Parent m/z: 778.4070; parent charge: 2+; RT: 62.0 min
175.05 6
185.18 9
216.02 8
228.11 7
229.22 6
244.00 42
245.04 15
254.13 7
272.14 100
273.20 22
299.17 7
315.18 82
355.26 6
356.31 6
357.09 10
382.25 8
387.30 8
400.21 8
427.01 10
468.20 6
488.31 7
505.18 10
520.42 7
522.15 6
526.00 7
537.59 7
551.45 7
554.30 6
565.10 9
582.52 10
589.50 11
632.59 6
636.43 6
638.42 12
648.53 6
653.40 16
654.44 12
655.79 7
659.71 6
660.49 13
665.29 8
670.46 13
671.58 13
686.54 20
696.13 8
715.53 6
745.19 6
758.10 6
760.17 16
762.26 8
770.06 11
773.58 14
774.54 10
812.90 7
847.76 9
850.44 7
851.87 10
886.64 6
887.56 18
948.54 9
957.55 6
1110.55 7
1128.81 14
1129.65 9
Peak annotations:
  272.14 y(2)
  387.30 y(3)
  488.31 y(4)
  589.50 y(5)
  660.49 y(6)
  773.58 y(7)
  886.64 y(8)
  957.55 y(9)
  1128.81 y(11)
  565.10 y(11)²⁺
  244.00 b(2)
  315.18 b(3)
  670.46 b(7)
  468.20 b(5)-NH3
  582.52 b(6)-NH3
  653.40 b(7)-NH3
  400.21 a(4)
  1129.65 y(11) iso1
Match: NEALGNAILATTDPR (0.99)
Elemental formula: C65H110N20O24
Monoisotopic mass: 1554.8002 Da
Precursor mass error: -0.5 ppm
Share of listed intensity explained: 48%
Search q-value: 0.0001
Precursor neutral mass: 1554.799 Da
Order taken from the database: N1-E2, G5-N6, P14-R15

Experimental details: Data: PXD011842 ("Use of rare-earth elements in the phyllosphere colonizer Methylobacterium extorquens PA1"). The sample was sourced from Methylorubrum extorquens PA1. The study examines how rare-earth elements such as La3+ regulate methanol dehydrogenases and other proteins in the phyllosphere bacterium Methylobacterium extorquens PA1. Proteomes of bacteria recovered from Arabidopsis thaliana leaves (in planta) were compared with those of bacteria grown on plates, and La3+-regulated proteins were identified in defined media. Sample conditions: strain: PA1; material: bacterial cells. Protease for the digest: trypsin. Acquisition details: instrument Orbitrap Fusion, fragmentation HCD. Fragment m/z values are accurate only to about 0.5.